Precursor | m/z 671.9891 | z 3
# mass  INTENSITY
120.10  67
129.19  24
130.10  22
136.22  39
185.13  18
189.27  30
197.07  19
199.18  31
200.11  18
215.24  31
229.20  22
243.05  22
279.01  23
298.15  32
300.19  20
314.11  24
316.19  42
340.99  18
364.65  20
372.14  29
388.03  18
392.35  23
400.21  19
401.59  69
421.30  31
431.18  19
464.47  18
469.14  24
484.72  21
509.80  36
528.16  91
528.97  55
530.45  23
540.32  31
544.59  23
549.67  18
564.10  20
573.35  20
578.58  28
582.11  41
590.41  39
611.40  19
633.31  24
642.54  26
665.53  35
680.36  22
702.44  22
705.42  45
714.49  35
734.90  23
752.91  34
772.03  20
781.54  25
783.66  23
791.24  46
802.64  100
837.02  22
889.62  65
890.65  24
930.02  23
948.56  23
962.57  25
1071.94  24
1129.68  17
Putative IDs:
#1 DTVLEAYDAFSPDMAGIAK | probable, 90%
Chemical formula: C89H136N20O31S
Precursor mass error: +2.7 ppm
Intensity explained: 30%
Backbone bonds with an ion: 5 of 18
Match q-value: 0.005
Measured neutral mass: 2012.945 Da
Identified fragments:
m/z 802.64: y(8)
m/z 120.10: imm. F
m/z 889.62: y(9)
m/z 705.42: y(7)
m/z 316.19: b(3)
m/z 590.41: y(6)
m/z 136.22: imm. Y
m/z 199.18: b(2)-H2O
m/z 540.32: b(5)-H2O
m/z 189.27: a(2)
m/z 890.65: y(9) M+1
m/z 129.19: y(1)-H2O
m/z 573.35: y(6)-NH3
m/z 611.40: b(6)-H2O

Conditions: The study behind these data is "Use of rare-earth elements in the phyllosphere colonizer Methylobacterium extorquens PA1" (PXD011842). Species of origin: Methylorubrum extorquens PA1. Experimental condition: strain: PA1; material: bacterial cells. Proteolytic enzyme: trypsin. Spectra were acquired by HCD fragmentation; the instrument was Orbitrap Fusion. Expect fragment mass errors of up to 0.5 m/z.